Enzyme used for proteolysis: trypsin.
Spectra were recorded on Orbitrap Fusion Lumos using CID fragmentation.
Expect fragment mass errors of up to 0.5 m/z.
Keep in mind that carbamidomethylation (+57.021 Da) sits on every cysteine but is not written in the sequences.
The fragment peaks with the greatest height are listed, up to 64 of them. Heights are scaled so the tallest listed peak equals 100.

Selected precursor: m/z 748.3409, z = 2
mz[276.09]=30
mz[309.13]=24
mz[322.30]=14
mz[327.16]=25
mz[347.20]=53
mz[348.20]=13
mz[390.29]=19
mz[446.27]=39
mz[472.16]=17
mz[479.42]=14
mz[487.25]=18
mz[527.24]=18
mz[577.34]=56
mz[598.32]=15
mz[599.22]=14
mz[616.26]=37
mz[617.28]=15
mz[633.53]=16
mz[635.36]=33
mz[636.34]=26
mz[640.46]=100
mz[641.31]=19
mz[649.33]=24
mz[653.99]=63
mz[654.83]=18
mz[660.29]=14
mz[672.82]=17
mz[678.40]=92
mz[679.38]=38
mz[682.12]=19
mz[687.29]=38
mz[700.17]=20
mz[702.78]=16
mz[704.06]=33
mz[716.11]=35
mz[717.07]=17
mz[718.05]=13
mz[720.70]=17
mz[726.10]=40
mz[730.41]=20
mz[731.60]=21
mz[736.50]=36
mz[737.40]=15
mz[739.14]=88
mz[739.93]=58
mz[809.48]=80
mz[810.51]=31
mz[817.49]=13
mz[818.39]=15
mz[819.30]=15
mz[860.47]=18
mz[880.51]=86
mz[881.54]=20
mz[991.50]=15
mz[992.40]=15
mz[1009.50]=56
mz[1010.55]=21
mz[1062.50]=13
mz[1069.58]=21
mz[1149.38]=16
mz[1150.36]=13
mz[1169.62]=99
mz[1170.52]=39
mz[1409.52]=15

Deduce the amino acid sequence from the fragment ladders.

For the precursor at m/z 748.3409 in charge state 2+, the neutral mass is 1494.667 Da.

y-ion series, C-terminus onward, starting at 19.018 (water plus a proton):
y2 276.09: +257.07 = maybe A + W, or C(+57.02) + P, or E + K/Q, or R + T; order not shown
y3 347.20: +71.11 = A
y4 446.27: +99.07 = V
y5 577.34: +131.07 = M
y6 678.40: +101.06 = T
y7 809.48: +131.08 = M
y8 880.51: +71.03 = A
y9 1009.50: +128.99 = E
y10 1169.62: +160.12 = C(+57.02)
MH+ minus the last y ion: 326.05 = perhaps Y + Y

Take a proton (1.007) as the start and read the b series from the N-terminus:
b? 327.16: +326.15 = perhaps Y + Y
b? 487.25: +160.09 = C(+57.02)
b? 616.26: +129.01 = E
b? 687.29: +71.03 = A
b? 818.39: +131.10 = M
b? 1149.38: +330.99 = an unread stretch
Last b -> MH+ - H2O (whole peptide): 328.28 = an unread stretch

Combined: [gap 326.15]CEAMTMVA[gap 257.07]. These steps give only the mass of each gap.

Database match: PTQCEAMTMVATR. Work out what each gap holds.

The gap of 326.15 is PTQ, calculated 326.159.
The gap of 257.07 is TR, calculated 257.149.
Peptide mass: 1494.663 Da (calculated).

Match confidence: near certain, 99%
Peak assignments:
- 1169.62: y10
- 678.40: y6
- 739.14: parent-H2O 2+
- 880.51: y8
- 809.48: y7
- 1009.50: y9
- 577.34: y5
- 347.20: y3
- 446.27: y4
- 1170.52: y10 M+1
- 687.29: b6
- 679.38: y6 M+1
- 616.26: b5
- 810.51: y7 M+1
- 276.09: y2
- 327.16: b3
- 309.13: b3-H2O
- 649.33: y11 2+
- 1010.55: y9 M+1
- 881.54: y8 M+1
- 487.25: b4
- 1149.38: b10
- 991.50: y9-H2O
- 818.39: b7
- 617.28: b5 M+1
- 598.32: b5-H2O
- 1150.36: b10 M+1